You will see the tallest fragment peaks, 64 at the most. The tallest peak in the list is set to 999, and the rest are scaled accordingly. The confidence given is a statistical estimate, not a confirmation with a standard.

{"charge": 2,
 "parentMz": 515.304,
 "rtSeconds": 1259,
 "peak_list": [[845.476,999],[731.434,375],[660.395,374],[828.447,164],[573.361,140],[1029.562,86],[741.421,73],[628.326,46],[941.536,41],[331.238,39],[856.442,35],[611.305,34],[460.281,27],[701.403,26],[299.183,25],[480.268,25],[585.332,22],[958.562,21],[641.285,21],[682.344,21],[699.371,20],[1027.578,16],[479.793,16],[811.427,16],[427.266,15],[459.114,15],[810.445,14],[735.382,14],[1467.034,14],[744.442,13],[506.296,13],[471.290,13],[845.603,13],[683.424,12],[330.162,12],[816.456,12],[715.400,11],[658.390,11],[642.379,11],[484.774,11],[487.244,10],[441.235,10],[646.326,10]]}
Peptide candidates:
1. ALNASLEIAK - 0.99
Modifications: none | Elemental formula: C45H80N12O15 | Intensity explained: 78% | Cleavages seen: 7 of 9 | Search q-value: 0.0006 | Residues whose order the peaks leave open: I8-K10
Marked peaks:
y3+ 331.238
y4+ 460.281
precursor-H2O++ 506.296
y5+ 573.361
y6-H2O+ 642.379
y6+ 660.395
b7-NH3+ 682.344
b7+ 699.371
y7+ 731.434
y8-NH3+ 828.447
y8+ 845.476
y9-NH3+ 941.536
y9+ 958.562

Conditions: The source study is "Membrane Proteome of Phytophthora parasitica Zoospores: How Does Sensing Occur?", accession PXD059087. Sample from Phytophthora nicotianae. The sample: material: zoospore flagella membrane fraction; time: zoospore stage; medium: V8 liquid medium, then 2% water agar for 7 days, zoospores released in water; extract: membrane-enriched (Mem-PER), SDS-PAGE gel band in-gel tryptic digest. The protease used was trypsin. Acquired on timsTOF Pro.